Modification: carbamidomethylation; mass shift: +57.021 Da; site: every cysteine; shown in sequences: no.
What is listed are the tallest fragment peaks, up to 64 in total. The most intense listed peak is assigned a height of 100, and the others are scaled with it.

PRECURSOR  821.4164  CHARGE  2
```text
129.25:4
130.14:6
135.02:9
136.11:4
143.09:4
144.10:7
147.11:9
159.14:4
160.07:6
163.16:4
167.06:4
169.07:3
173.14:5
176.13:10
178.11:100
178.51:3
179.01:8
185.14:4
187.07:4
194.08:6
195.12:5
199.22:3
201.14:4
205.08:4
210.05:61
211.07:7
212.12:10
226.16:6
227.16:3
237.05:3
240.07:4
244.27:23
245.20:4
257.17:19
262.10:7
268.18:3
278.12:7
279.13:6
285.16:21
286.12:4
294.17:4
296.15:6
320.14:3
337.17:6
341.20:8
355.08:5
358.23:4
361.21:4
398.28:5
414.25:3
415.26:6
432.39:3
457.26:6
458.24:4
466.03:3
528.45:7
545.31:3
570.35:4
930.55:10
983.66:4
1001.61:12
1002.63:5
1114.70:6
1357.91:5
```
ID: HFGDLSSADAILGNPK
Confidence in the match: almost certain
Close rivals: none close
Precursor error: +1.5 ppm
Explained intensity: 31%
Cleavages seen: 10 of 15
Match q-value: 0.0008
Precursor neutral mass: 1640.818 Da
Specificity: one end was not made by the enzyme
Marked peaks:
```text
129.25:4 "y1-H2O+"
130.14:6 "y1-NH3+"
135.02:9 "?"
136.11:4 "?"
143.09:4 "?"
144.10:7 "?"
147.11:9 "y1+"
159.14:4 "?"
160.07:6 "?"
163.16:4 "?"
167.06:4 "?"
169.07:3 "?"
173.14:5 "?"
176.13:10 "?"
178.11:100 "?"
178.51:3 "?"
179.01:8 "?"
185.14:4 "?"
187.07:4 "?"
194.08:6 "?"
195.12:5 "?"
199.22:3 "?"
201.14:4 "?"
205.08:4 "?"
210.05:61 "?"
211.07:7 "?"
212.12:10 "?"
226.16:6 "y2-H2O+"
227.16:3 "?"
237.05:3 "?"
240.07:4 "?"
244.27:23 "y2+"
245.20:4 "?"
257.17:19 "a2+"
262.10:7 "?"
268.18:3 "?"
278.12:7 "?"
279.13:6 "?"
285.16:21 "b2+"
286.12:4 "?"
294.17:4 "?"
296.15:6 "?"
320.14:3 "?"
337.17:6 "?"
341.20:8 "y3-NH3+"
355.08:5 "?"
358.23:4 "y3+"
361.21:4 "?"
398.28:5 "y4-NH3+"
414.25:3 "?"
415.26:6 "y4+"
432.39:3 "?"
457.26:6 "b4+"
458.24:4 "?"
466.03:3 "?"
528.45:7 "y5+"
545.31:3 "?"
570.35:4 "b5+"
930.55:10 "b9+"
983.66:4 "?"
1001.61:12 "b10+"
1002.63:5 "b10+ M+1"
1114.70:6 "b11+"
1357.91:5 "y14+"
```

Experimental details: The proteins underwent trypsin digestion. Fragmentation was done with HCD. Fragment tolerance: 0.5 m/z.